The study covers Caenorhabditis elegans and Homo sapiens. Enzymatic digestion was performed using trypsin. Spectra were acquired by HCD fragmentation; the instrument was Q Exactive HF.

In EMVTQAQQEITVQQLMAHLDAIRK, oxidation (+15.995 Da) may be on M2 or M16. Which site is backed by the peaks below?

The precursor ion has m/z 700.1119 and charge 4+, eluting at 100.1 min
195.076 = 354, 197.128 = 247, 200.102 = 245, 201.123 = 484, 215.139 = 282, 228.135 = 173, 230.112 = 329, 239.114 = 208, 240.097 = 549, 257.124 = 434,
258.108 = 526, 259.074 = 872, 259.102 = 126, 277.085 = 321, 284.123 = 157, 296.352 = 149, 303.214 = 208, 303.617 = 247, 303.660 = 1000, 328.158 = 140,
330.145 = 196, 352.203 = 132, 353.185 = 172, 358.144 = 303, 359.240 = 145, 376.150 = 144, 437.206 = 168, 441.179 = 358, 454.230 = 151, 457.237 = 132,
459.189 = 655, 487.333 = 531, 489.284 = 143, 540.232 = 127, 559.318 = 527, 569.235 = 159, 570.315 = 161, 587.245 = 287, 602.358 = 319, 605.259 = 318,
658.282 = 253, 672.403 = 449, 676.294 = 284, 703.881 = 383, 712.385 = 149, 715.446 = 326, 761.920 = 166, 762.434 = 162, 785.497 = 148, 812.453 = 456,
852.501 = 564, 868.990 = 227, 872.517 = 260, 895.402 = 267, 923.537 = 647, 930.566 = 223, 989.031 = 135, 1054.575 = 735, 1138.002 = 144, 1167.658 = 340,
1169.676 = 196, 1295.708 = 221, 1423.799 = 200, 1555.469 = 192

The observation of y14++ at 812.453, y9 at 1054.575 and y10 at 1167.658 is consistent with M2 and inconsistent with M16. The answer is M2, corresponding to EM(+15.99)VTQAQQEITVQQLMAHLDAIRK.

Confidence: confident, 99%
Annotation:
ion	m/z
y2	303.214
y4	487.333
y5	602.358
y6	715.446
y7	852.501
y8	923.537
y9	1054.575
y9+++	352.203
y10	1167.658
y11	1295.708
y12	1423.799
y12++	712.385
y13++	761.920
y14++	812.453
y15++	868.990
b2	277.085
b3	376.150
b5	605.259
b6	676.294
y12-NH3++	703.881
y17-NH3++	989.031
b2-H2O	259.074
b3-H2O	358.144
b4-H2O	459.189
b5-H2O	587.245
b6-H2O	658.282
internal IT-H2O	197.128
internal QA	200.102
internal VT	201.123
internal IT	215.139
internal VQ	228.135
internal TQ	230.112
internal QE-H2O	240.097
internal QQ	257.124
internal QE	258.108
internal QAQ	328.158
internal TVQQ	457.237